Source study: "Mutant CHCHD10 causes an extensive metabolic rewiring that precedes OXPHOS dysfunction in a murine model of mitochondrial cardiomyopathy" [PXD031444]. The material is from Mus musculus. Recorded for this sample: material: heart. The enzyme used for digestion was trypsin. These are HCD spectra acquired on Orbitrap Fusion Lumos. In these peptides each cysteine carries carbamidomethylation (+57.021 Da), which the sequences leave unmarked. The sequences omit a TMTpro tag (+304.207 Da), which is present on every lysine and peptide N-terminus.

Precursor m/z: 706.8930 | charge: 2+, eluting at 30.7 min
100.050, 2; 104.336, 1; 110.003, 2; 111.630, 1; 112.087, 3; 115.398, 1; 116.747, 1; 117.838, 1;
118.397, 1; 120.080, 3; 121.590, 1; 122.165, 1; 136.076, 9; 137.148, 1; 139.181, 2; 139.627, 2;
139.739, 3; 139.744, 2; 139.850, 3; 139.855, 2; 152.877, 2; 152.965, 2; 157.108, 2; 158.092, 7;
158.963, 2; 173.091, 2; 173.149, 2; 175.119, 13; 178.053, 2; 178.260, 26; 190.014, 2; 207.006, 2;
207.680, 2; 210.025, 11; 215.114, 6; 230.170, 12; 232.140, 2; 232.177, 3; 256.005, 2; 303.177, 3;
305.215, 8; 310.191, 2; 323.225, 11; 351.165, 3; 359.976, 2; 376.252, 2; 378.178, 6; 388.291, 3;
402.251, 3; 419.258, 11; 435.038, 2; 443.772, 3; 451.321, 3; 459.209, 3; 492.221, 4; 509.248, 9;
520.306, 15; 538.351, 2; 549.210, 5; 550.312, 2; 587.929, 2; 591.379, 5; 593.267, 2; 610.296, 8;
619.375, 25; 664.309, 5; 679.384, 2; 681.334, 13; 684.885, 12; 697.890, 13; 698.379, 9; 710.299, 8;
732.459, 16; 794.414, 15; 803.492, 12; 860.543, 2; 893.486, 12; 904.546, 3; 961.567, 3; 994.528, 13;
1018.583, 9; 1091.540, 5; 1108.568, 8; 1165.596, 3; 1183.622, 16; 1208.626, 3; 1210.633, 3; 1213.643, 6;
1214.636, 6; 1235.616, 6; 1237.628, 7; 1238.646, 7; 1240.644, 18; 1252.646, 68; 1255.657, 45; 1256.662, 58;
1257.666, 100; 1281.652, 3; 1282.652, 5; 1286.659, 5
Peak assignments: 175.12 is y1 +R; 232.14 is y2 +G; 509.25 is y5 +GGY; 610.30 is y6 +T; 681.33 is y7 +A; 794.41 is y8 +I; 893.49 is y9 +V; 994.53 is y10 +T; 419.26 is b1 +N; 520.31 is b2 +T; 619.38 is b3 +V; 732.46 is b4 +I; 803.49 is b5 +A; 904.55 is b6 +T; 961.57 is b7 +G; 1018.58 is b8 +G; 157.11 is y1-H2O; 158.09 is y1-NH3; 215.11 is y2-NH3; 378.18 is y3-NH3; 492.22 is y5-NH3; 593.27 is y6-NH3; 664.31 is y7-NH3; 591.38 is a3; 697.89 is precursor-H2O++; 698.38 is precursor-NH3++; 112.09 is imm. R-NH3; 136.08 is imm. Y; 305.22 is whole tag
First choice: NTVIATGGYGR
Estimated confidence: near certain
PTMs: only the fixed ones
Neutral mass: 1411.771 Da